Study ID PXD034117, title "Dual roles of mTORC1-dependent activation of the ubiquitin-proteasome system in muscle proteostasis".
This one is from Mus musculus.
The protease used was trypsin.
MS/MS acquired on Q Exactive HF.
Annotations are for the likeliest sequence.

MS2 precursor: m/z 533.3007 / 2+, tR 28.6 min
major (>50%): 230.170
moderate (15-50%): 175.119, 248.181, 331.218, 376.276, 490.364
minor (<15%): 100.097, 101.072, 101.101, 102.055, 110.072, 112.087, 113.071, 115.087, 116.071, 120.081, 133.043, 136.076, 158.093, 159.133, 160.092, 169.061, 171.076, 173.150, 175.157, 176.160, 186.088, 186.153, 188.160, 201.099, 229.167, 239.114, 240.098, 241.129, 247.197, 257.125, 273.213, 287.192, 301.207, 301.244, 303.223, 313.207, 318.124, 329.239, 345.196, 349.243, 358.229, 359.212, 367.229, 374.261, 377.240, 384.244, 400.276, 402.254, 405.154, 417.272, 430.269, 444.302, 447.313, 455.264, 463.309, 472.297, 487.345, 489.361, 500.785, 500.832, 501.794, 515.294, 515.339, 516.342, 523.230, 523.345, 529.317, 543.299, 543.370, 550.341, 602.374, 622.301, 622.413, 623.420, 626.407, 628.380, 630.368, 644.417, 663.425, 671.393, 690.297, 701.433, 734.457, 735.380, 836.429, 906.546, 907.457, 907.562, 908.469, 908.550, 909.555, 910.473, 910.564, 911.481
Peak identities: 175.119 = y1 +R | 523.230 = y4 +TSC(cam) | 622.301 = y5 +V | 735.380 = y6 +L | 331.218 = b1 +(tmt)-T | 444.302 = b2 +L | 543.370 = b3 +V | 644.417 = b4 +T | 158.093 = y1-NH3 | 318.124 = y2-NH3 | 405.154 = y3-NH3 | 626.407 = b4-H2O | 303.223 = a1 | 112.087 = R-NH3 immonium | 133.043 = C(cam) immonium | 230.170 = tag ion
Shortlist:
1. (tmt)-TLVTSC(cam)R (prob. 95%)
Modified residues: a TMT 6/10/11-plex tag on the N-terminus and carbamidomethylation on C6
Molecular formula: C41[13C]4H81N12[15N]O14S
Calculated mass: 1064.5851 Da
Precursor mass error: +1.6 ppm
Explained intensity: 35%
Bonds covered: 5 of 6
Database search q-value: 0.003
From protein: Phosphatidylinositol 3,4,5-trisphosphate 5-phosphatase 2 (Inppl1, Q6P549)
Residues the ladder does not order: S5-C6